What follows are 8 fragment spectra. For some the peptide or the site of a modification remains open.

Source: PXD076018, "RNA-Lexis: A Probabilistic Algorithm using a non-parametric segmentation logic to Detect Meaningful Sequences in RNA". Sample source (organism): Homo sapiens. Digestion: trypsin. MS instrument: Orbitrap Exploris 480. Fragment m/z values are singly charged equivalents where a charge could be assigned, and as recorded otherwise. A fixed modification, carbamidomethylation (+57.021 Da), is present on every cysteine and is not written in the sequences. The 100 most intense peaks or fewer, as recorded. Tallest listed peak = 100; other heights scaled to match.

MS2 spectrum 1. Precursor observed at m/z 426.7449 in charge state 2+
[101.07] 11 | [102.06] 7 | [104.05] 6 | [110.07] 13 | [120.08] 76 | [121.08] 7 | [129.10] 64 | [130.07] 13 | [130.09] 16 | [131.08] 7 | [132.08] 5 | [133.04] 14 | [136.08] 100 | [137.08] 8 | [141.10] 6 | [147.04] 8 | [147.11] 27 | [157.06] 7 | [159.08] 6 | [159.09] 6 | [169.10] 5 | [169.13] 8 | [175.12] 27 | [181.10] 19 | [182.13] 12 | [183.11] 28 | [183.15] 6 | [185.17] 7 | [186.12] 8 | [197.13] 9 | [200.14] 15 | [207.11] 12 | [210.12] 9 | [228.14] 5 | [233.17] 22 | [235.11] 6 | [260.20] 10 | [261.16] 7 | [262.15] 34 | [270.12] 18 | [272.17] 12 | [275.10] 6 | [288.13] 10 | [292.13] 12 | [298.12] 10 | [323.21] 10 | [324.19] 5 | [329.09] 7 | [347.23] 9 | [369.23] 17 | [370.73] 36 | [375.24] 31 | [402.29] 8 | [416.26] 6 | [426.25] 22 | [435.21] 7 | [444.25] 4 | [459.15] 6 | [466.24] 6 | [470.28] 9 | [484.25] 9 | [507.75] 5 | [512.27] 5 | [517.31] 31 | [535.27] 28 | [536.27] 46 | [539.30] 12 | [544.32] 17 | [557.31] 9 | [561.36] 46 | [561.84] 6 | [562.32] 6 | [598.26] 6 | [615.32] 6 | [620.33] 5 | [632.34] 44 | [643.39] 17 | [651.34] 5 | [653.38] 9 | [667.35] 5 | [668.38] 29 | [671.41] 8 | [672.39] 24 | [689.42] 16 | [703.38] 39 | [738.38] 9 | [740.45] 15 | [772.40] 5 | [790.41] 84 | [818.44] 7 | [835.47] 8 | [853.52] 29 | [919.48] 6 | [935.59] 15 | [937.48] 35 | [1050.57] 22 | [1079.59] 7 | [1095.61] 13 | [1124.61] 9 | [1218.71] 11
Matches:
1. YQTLSLK, probability 0.75
Annotation: 101.07 -> immonium Q, 129.10 -> y1-18, 130.09 -> y1-17, 136.08 -> immonium Y, 137.08 -> immonium Y iso1, 147.11 -> y1, 260.20 -> y2, 275.10 -> b2-17, 292.13 -> b2, 347.23 -> y3, 561.36 -> y5, 671.41 -> y6-18, 672.39 -> y6-17, 689.42 -> y6

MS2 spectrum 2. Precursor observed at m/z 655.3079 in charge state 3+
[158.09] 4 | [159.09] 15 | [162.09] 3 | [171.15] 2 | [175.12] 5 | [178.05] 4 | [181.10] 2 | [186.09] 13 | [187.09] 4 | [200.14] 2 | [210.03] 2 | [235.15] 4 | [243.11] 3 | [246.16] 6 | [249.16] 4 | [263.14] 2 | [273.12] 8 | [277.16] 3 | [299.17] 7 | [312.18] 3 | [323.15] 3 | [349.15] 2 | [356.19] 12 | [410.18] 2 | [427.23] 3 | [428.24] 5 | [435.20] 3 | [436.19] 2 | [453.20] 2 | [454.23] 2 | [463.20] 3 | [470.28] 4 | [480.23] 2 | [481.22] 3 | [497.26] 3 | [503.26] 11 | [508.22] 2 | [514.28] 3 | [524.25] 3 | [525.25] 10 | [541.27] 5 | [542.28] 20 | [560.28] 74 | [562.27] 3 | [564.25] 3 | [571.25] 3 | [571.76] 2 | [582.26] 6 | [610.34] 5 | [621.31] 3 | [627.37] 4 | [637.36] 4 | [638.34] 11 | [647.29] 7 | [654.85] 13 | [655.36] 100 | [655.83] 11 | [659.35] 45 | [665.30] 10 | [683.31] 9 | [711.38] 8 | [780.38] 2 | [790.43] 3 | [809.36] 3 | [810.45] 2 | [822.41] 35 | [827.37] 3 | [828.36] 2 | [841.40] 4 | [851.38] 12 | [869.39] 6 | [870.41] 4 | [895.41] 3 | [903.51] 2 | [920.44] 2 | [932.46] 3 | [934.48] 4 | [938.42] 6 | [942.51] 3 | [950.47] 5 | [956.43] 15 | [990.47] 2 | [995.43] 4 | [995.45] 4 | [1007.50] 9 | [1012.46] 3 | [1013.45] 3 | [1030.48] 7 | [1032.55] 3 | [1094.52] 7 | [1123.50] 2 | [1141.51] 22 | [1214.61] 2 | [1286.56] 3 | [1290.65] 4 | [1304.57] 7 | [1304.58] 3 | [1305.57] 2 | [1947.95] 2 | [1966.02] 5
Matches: unidentified

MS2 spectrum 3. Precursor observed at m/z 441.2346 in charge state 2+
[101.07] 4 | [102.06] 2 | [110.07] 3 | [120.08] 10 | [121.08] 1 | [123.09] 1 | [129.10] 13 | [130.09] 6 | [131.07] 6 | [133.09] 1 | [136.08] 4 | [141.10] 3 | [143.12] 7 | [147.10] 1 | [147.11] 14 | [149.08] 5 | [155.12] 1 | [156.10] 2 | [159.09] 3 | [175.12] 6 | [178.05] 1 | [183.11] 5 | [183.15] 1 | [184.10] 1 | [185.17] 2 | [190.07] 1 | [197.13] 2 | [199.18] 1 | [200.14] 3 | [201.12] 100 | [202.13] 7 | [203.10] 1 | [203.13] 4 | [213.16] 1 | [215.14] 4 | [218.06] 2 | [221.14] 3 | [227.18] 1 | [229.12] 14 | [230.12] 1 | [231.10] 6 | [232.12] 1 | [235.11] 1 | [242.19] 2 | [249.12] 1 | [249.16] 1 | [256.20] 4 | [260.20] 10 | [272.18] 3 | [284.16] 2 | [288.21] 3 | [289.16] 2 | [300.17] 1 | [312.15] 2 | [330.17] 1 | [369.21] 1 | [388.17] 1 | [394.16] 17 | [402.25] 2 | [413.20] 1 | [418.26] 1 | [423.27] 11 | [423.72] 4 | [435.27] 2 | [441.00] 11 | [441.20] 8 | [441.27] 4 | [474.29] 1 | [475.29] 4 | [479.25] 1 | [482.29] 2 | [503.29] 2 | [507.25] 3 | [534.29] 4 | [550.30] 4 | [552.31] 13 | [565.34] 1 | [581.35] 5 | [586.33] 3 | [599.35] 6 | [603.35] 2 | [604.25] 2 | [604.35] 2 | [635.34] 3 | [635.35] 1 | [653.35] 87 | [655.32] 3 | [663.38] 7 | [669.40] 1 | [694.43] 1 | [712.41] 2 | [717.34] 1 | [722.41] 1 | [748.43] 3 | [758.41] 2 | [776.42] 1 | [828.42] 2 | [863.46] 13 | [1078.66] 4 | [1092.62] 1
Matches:
1. DLTEYLK, probability 0.80
Annotation: 102.06 -> immonium E, 129.10 -> y1-18, 130.09 -> y1-17, 136.08 -> immonium Y, 147.11 -> y1, 197.13 -> internal-LT-18, 201.12 -> a2, 202.13 -> a2 iso1, 215.14 -> internal-LT, 229.12 -> b2, 230.12 -> b2 iso1, 242.19 -> y2-18, 260.20 -> y2, 312.15 -> b3-18, 330.17 -> b3, 394.16 -> internal-TEY, 423.27 -> y3, 507.25 -> internal-LTEY, 534.29 -> y4-18, 552.31 -> y4, 635.34 -> y5-18, 653.35 -> y5, 717.34 -> b6-18, 748.43 -> y6-18

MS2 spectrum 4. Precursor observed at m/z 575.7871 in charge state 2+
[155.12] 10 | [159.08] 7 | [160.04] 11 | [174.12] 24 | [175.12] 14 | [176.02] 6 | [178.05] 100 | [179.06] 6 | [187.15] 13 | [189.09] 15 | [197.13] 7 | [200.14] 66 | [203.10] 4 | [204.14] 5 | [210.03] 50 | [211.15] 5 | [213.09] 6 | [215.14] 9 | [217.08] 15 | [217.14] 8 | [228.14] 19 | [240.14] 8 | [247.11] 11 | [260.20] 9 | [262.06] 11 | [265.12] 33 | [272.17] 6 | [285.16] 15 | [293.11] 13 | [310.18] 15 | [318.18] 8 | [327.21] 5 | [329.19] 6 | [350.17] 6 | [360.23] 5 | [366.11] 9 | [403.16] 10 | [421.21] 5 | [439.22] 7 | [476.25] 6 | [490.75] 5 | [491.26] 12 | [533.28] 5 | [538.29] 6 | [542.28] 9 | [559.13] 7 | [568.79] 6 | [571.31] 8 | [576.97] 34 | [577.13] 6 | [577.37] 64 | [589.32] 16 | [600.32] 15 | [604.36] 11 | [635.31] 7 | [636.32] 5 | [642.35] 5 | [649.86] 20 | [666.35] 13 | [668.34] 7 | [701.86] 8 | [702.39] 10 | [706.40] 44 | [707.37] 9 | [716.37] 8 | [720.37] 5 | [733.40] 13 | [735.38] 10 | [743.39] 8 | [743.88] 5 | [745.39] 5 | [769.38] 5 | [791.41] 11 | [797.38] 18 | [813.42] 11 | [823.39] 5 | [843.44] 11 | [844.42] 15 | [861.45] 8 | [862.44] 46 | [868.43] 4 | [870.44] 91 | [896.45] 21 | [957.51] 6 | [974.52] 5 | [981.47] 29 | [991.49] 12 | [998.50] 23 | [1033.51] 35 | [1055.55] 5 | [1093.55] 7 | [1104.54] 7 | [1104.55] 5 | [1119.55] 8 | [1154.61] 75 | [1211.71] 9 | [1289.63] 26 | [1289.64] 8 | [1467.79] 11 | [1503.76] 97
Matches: no reliable match

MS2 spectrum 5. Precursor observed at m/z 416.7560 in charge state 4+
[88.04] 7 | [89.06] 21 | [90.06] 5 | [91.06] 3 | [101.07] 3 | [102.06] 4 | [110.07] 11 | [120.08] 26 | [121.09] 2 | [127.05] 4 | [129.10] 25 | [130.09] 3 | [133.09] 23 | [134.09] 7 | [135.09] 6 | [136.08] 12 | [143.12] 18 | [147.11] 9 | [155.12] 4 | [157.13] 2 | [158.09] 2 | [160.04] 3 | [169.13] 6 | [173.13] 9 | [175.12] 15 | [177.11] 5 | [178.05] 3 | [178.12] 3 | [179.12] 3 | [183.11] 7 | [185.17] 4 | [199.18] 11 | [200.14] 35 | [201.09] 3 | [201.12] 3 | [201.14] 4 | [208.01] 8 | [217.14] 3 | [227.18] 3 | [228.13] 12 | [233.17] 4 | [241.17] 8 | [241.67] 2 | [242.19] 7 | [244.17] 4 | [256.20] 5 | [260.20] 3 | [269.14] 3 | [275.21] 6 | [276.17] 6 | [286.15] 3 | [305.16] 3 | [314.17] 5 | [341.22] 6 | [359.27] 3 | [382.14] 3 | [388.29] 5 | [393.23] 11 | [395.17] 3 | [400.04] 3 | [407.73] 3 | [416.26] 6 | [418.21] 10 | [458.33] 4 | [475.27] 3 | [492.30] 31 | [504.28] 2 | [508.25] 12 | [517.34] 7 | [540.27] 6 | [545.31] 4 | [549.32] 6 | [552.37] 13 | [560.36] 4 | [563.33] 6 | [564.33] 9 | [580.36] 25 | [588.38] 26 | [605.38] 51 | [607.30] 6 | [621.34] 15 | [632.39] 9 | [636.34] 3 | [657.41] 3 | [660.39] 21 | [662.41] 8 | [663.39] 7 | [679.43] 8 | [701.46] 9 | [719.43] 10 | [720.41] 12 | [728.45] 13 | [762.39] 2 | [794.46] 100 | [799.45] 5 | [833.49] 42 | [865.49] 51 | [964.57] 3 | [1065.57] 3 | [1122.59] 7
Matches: none found

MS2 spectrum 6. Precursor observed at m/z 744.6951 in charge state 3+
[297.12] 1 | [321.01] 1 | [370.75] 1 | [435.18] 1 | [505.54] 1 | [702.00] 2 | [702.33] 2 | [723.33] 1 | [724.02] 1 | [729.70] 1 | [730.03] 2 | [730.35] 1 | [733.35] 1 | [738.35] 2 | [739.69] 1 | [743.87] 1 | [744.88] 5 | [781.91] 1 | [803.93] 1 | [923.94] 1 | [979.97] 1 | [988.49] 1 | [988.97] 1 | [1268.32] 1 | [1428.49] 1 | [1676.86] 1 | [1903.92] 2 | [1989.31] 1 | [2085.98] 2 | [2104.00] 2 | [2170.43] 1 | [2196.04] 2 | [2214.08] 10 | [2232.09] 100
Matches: unknown

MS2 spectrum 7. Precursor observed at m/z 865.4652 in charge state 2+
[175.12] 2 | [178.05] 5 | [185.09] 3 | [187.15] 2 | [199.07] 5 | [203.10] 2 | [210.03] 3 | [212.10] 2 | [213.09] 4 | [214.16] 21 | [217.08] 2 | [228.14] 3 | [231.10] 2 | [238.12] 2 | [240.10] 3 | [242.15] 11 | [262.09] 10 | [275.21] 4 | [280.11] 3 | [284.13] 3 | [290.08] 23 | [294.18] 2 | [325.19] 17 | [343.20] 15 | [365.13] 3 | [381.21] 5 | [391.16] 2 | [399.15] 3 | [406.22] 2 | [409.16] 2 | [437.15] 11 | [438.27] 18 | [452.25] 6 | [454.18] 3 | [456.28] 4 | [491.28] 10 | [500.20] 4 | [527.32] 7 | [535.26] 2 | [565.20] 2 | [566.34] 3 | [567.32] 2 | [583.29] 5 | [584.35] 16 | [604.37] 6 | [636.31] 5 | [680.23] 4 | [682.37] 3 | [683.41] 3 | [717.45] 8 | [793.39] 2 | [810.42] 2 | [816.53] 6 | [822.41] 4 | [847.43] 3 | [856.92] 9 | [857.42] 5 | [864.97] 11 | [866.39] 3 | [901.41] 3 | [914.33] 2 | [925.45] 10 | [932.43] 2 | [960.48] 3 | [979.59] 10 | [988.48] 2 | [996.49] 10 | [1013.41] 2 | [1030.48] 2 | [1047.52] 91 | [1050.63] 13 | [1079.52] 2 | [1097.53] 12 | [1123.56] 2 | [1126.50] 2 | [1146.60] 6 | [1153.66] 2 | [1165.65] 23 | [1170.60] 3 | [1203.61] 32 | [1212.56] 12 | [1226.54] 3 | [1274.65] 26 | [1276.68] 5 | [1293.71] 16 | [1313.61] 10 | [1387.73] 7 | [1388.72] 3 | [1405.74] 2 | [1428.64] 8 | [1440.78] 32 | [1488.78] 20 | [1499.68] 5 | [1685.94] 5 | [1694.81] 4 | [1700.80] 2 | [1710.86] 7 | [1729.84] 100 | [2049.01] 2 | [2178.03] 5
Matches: unknown

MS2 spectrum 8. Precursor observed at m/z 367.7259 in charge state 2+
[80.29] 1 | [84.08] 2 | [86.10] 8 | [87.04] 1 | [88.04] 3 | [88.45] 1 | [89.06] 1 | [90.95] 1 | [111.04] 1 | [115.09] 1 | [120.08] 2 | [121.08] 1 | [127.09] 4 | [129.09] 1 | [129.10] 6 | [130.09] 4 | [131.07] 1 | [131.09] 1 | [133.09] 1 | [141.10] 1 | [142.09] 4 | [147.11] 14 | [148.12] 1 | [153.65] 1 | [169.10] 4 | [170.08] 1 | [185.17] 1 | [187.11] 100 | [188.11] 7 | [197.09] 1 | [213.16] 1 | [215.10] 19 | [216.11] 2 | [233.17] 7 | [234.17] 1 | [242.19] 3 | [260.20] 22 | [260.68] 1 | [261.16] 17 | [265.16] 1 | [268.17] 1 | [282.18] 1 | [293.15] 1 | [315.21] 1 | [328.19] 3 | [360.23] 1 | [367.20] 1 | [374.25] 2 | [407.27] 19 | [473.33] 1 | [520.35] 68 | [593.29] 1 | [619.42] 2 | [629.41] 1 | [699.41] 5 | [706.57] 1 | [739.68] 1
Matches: none found